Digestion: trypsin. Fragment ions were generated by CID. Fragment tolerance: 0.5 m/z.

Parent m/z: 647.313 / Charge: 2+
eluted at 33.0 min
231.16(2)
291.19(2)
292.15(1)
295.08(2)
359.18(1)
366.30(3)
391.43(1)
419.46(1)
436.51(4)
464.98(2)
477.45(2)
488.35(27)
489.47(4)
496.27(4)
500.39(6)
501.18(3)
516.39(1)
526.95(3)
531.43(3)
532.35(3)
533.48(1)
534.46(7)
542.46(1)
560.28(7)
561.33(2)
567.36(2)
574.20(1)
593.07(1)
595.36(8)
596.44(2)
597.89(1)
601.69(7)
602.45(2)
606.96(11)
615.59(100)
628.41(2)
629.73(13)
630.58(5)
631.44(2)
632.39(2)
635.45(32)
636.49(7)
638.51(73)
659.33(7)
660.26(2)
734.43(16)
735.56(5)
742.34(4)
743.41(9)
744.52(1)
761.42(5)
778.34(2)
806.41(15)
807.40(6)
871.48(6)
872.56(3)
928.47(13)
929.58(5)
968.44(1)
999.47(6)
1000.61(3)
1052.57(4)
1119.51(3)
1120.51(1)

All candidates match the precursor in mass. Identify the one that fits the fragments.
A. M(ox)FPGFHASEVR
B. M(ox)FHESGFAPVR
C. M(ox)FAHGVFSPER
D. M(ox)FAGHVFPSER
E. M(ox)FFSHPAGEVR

M(ox)FAGHVFPSER, listed as D.

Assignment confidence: probable, 90%
Peak assignments:
mz,ion
488.35,y4+
635.45,y5+
734.43,y6+
871.48,y7+
436.51,y7++
928.47,y8+
464.98,y8++
999.47,y9+
500.39,y9++
295.08,b2+
366.30,b3+
560.28,b5+
659.33,b6+
806.41,b7+
1119.51,b10+
638.51,p-H2O++
489.47,y4+ iso1
561.33,b5+ iso1
636.49,y5+ iso1
660.26,b6+ iso1
735.56,y6+ iso1
807.40,b7+ iso1
872.56,y7+ iso1
929.58,y8+ iso1
1000.61,y9+ iso1
1120.51,b10+ iso1